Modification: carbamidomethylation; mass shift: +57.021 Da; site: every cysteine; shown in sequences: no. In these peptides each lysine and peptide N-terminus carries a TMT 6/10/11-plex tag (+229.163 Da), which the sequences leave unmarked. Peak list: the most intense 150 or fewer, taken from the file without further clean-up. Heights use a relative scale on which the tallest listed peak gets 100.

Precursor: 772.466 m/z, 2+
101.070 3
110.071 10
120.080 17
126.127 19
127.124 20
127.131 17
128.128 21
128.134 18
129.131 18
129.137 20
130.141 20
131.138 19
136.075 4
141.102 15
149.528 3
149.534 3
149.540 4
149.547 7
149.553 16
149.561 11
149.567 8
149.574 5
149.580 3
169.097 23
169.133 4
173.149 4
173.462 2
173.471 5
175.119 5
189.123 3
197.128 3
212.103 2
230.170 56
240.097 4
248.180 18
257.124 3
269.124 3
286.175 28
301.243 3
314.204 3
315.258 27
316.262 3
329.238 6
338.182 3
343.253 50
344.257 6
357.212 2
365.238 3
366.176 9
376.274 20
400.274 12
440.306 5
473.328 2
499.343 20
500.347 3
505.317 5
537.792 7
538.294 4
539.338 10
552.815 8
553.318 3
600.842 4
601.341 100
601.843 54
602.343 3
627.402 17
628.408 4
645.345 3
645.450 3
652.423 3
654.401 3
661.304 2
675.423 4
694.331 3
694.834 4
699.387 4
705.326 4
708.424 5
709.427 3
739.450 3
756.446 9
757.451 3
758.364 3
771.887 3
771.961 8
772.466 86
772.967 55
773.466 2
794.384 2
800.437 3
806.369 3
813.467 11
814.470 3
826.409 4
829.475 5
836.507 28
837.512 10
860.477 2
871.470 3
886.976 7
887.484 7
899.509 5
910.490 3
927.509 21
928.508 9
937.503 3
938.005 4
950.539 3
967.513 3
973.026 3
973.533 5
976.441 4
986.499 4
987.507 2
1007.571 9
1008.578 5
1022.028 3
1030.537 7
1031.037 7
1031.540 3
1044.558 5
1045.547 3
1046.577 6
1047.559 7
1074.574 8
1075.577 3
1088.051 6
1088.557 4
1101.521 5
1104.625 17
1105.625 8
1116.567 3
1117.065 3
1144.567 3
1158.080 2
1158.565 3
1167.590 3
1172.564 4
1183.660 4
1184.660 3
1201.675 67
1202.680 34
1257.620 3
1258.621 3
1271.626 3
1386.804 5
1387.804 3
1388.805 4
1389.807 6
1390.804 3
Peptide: LPPGNPSLYK (99%)
Chemical formula: C67[13C]8H120N14[15N]2O18 | Bond coverage: 8 of 9 | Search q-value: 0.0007 | Measured neutral mass: 1542.917 Da | Order not fixed by the main ion series: G4-N5
Fragment assignments: 601.341: y9 2+, 772.466: precursor 2+, 1201.675: y9, 230.170: intact tag, 772.967: precursor 2+ 13C, 601.843: y9 2+ 13C, 343.253: b1, 1202.680: y9 13C, 836.507: y5, 315.258: a1, 128.128: reporter, 376.274: y1, 129.137: reporter, 130.141: reporter, 127.124: reporter, 126.127: reporter, 131.138: reporter, 128.134: reporter, 129.131: reporter, 127.131: reporter, 1104.625: y8, 837.512: y5 13C, 539.338: y2, 366.176: internal PPGN, 1007.571: y7, 1105.625: y8 13C, 552.815: y8 2+, 344.257: b1 13C, 440.306: b2, 708.424: b5, 1008.578: y7 13C, 136.075: imm Y, 1183.660: y9-H2O, 1184.660: y9-H2O 13C, 652.423: y3, 553.318: y8 2+ 13C, 269.124: internal PGN, 739.450: y4, 316.262: a1 13C, 602.343: y9 2+ 13C2, 709.427: b5 13C, 773.466: precursor 2+ 13C2

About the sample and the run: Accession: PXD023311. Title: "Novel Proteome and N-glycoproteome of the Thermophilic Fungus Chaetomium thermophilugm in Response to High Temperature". In terms of species, the sample is from Thermochaetoides thermophila. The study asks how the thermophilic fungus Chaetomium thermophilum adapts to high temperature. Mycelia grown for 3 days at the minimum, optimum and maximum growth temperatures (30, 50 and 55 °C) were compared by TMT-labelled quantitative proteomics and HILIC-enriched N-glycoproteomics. Recorded for this sample: strain: CGMCC 3.17990; material: mycelium; medium: CCM medium; time: 3 days growth; temperature: 30, 50 and 55 °C mixed in one TMT set; fraction: 5. Protease used: trypsin. Spectra were acquired by HCD fragmentation; the instrument was Q Exactive Plus.